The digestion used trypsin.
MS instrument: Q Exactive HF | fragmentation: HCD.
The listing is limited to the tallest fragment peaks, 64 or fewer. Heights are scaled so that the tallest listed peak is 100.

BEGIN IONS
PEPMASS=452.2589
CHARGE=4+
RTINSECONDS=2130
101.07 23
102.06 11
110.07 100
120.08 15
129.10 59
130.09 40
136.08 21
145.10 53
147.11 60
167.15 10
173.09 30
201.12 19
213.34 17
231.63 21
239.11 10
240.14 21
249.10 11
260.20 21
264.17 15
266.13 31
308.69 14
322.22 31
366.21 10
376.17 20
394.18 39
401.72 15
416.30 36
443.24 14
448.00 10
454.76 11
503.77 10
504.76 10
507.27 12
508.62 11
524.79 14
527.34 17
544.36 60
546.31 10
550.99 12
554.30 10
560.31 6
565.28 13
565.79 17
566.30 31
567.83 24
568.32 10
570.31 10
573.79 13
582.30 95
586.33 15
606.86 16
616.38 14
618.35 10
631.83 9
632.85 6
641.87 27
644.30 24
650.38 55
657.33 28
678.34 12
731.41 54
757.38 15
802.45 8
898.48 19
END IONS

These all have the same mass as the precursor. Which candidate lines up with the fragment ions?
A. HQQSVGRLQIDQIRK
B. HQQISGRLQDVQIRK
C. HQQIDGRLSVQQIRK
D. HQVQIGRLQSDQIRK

Choice B (HQQISGRLQDVQIRK).

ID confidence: 99%
Annotation:
* 101.07 = immonium Q
* 110.07 = immonium H
* 129.10 = y1-H2O
* 130.09 = y1-NH3
* 147.11 = y1
* 201.12 = int(IS)
* 249.10 = b2-NH3
* 264.17 = y4-NH3²⁺
* 266.13 = b2
* 322.22 = y5²⁺
* 376.17 = b3-H2O
* 394.18 = b3
* 416.30 = y3
* 448.00 = precursor-NH3⁴⁺
* 507.27 = b4
* 527.34 = y4-NH3
* 544.36 = y4
* 573.79 = b10-NH3²⁺
* 582.30 = b10²⁺
* 606.86 = y10²⁺
* 631.83 = b11²⁺
* 641.87 = y11-NH3²⁺
* 650.38 = y11²⁺